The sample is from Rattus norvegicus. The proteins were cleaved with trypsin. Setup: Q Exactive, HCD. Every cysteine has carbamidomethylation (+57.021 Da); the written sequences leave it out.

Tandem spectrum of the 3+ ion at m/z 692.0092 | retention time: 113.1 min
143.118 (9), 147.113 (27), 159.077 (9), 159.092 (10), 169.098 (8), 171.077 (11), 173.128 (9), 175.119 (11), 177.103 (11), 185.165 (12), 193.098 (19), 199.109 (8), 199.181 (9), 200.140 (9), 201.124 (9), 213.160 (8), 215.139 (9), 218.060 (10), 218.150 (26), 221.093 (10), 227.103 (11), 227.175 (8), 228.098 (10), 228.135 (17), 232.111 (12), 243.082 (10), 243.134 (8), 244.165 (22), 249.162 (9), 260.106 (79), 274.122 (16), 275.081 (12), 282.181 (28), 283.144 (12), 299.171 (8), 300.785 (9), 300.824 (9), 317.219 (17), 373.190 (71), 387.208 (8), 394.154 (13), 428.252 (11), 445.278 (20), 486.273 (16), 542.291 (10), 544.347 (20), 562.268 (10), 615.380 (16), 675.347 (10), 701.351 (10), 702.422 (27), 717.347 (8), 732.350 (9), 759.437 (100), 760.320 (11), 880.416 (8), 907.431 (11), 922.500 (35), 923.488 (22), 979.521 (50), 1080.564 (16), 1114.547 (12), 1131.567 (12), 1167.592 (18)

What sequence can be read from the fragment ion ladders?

Precursor record: m/z 692.0092 | charge 3+ | neutral mass 2073.006 Da.

Stepping through the y ions from the C-terminus, beginning from water plus a proton (19.018):
y1 147.113: +128.095 = K
y2 218.150: +71.037 = A
y3 317.219: +99.069 = V
y4 445.278: +128.059 = Q
y5 544.347: +99.069 = V
y6 615.380: +71.033 = A
y7 702.422: +87.042 = S
y8 759.437: +57.015 = G
y9 922.500: +163.063 = Y
y10 979.521: +57.021 = G
y11 1080.564: +101.043 = T
y12 1167.592: +87.028 = S
Last y ion to MH+: 906.42 = a gap of unknown composition

b series, read from the N-terminus, starting from a proton (1.007):
b2 260.106: +259.099 = maybe C(+57.02) + V, or M + Q; order not shown
b3 373.190: +113.084 = L/I
b4 486.273: +113.083 = L/I
b? 907.431: +421.158 = a gap of unknown composition

Putting the steps together: (259.099 Da)LL(421.158 Da)STGYGSAVQVAK. This is not a full sequence. L is written for L/I.

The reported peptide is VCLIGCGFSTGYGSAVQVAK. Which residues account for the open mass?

The gap of 259.099 is VC[Carbamidomethyl], calculated 259.099.
The gap of 421.158 is GC[Carbamidomethyl]GF, calculated 421.142.
The whole peptide comes to 2073.002 Da, against 2073.006 measured.

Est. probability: 0.99
What each peak is: 147.113 (y1+) | 218.150 (y2+) | 317.219 (y3+) | 445.278 (y4+) | 544.347 (y5+) | 615.380 (y6+) | 702.422 (y7+) | 759.437 (y8+) | 922.500 (y9+) | 979.521 (y10+) | 1080.564 (y11+) | 1167.592 (y12+) | 260.106 (b2+) | 373.190 (b3+) | 486.273 (b4+) | 907.431 (b8+) | 200.140 (y2-H2O+) | 201.124 (y2-NH3+) | 428.252 (y4-NH3+) | 232.111 (a2+) | 159.077 (internal-TG) | 193.098 (internal-GY-CO) | 199.181 (internal-LI-CO) | 218.060 (internal-GC) | 221.093 (internal-GY) | 227.175 (internal-LI) | 228.135 (internal-VQ) | 274.122 (internal-CL) | 275.081 (internal-GCG) | 299.171 (internal-AVQ) | 387.208 (internal-CLI)